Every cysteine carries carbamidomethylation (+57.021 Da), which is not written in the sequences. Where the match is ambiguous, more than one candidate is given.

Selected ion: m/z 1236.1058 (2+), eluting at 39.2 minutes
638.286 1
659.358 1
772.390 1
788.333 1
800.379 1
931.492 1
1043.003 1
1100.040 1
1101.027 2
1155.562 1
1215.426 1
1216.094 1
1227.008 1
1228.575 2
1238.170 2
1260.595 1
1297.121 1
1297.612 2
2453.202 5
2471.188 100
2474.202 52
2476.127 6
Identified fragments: 2471.188: p; 1155.562: y10-H2O; 659.358: y5; 1260.595: y11
Interpretation: CLGGPSGSAPITISDQAAEHIFSR - 60%
Observed mass: 2470.197 Da

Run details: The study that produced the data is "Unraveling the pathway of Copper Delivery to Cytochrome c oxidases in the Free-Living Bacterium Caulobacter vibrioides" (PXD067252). Source organism: Caulobacter vibrioides NA1000. The sample: strain: NA1000; material: whole cells. The proteins were cleaved with trypsin. Instrument | timsTOF Pro.